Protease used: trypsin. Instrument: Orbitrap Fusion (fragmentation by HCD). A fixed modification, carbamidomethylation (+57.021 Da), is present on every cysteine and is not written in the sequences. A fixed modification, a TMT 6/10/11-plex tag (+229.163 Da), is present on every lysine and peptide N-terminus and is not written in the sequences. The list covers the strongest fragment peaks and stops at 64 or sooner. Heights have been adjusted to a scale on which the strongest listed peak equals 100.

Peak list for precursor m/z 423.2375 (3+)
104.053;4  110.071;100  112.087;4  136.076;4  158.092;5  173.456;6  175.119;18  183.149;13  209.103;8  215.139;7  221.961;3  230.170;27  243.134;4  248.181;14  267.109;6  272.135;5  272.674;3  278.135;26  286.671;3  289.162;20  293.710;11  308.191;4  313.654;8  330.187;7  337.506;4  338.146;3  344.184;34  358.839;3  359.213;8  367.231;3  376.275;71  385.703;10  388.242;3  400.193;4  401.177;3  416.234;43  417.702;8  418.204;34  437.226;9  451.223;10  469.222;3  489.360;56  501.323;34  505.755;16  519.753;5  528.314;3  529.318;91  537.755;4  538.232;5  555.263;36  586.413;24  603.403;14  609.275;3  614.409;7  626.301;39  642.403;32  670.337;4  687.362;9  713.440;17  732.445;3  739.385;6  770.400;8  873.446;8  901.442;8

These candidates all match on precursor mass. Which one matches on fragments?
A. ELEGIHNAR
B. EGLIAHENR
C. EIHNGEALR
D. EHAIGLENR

It's B: EGLIAHENR. Matched b and y ions: 2 for A, 13 for B, 2 for C and 4 for D.

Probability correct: 99%
Matched peaks: immonium H (110.071) | b3 (529.318) | b2 (416.234) | y5 (626.301) | y4 (555.263) | a3 (501.323) | y3 (418.204) | b4 (642.403) | cleaved tag (230.170) | y4++ (278.135) | y2 (289.162) | y1 (175.119) | b5 (713.440) | b1 (359.213) | y5++ (313.654) | int. AH (209.103) | a4 (614.409) | int. HE (267.109) | y6 (739.385) | y2-NH3 (272.135) | y1-NH3 (158.092) | y4-NH3 (538.232) | y3-H2O (400.193) | immonium R-NH3 (112.087) | int. AHE (338.146) | y3-NH3 (401.177) | y5-NH3 (609.275) | a2 (388.242)